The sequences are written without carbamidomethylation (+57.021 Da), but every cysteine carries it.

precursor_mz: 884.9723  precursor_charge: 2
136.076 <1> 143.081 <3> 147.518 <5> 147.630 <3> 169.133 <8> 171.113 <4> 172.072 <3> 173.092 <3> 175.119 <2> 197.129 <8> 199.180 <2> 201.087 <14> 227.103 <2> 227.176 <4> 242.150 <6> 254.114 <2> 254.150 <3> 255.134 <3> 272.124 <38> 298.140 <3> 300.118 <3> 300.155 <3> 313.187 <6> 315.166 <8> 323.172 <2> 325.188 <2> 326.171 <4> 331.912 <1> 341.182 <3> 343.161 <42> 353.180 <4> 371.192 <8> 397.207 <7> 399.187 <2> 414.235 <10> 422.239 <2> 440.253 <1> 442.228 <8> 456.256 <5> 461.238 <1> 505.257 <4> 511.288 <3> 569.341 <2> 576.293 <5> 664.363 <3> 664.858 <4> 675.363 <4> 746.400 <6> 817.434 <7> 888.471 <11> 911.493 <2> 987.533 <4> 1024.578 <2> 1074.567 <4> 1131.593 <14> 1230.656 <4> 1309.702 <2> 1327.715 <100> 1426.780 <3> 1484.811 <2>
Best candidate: AEAAVPVGSVAAAVAGLCR
Match confidence: confident
PTMs: only the fixed ones
Formula: C75H129N23O24S
Calculated mass: 1767.9302 Da
Intensity explained: 83%
Cleavages seen: 15 of 18
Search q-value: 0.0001
Protein: Saposin B-type domain-containing protein (A0A674H2V6)
Species: Taeniopygia guttata
Neutral mass: 1767.930 Da
Residues whose order the peaks leave open: A1-E2, G16-C18
Peaks accounted for: 143.081 is int AA, 169.133 is int VP-28, 171.113 is int AV, 173.092 is a2, 175.119 is y1, 197.129 is int VP, 201.087 is b2, 242.150 is int AAV, 254.114 is b3-18, 254.150 is int PVG, 272.124 is b3, 313.187 is int VAAA, 315.166 is a4, 341.182 is int PVGS, 343.161 is b4, 371.192 is int EAAV, 414.235 is a5, 440.253 is int PVGSV, 442.228 is b5, 505.257 is y4, 511.288 is int PVGSVA, 576.293 is y5, 664.363 is y14^2, 675.363 is y6, 746.400 is y7, 817.434 is y8, 888.471 is y9, 987.533 is y10, 1074.567 is y11, 1131.593 is y12, 1230.656 is y13, 1309.702 is y14-18, 1327.715 is y14, 1426.780 is y15
Looks chimeric with: GNIPTYVINLDLPPSR, charge 2, m/z 884.98; its peaks: 172.072 is b2, 456.256 is y4, 569.341 is y5, 911.493 is y8, 1024.578 is y9, 1484.811 is y13

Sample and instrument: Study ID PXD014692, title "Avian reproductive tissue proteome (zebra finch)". Species of origin: Taeniopygia guttata. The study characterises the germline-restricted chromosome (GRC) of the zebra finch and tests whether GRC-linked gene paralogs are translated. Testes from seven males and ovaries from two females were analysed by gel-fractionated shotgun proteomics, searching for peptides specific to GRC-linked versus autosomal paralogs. The sample: run type: fraction series; extract: RIPA buffer protein extract, SDS-PAGE in-gel tryptic digest. The proteins were cleaved with trypsin. The spectra come from Q Exactive, and fragmentation was by HCD.